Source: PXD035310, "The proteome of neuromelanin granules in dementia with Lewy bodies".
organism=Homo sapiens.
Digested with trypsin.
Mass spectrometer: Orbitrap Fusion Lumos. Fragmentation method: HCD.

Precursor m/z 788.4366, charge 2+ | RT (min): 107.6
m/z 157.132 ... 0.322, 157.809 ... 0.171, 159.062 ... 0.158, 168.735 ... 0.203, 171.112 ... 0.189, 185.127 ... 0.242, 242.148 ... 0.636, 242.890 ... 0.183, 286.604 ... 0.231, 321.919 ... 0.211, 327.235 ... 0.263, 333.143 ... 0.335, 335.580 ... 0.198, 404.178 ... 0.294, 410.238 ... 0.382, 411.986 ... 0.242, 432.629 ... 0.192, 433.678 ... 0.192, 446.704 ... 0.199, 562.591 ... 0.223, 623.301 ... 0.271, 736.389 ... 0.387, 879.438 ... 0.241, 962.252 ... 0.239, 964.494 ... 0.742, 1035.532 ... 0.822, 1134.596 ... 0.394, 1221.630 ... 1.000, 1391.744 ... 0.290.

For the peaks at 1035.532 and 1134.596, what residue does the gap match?
That is a gap of 99.064, so it matches valine (V) (residue mass 99.068).

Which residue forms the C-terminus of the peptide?
Lysine (K).

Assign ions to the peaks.
- y5+, 623.301
- y6+ +I, 736.389
- y8+ +DL, 964.494
- y9+ +A, 1035.532
- y10+ +V, 1134.596
- y11+ +S, 1221.630
- y13+ +GL, 1391.744
- b2+ +AI, 185.127
- b3+ +G, 242.148
- a2+, 157.132
- internal IG, 171.112

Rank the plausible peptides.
{"AIGLSVADLIESM(+15.99)LK": "99%"}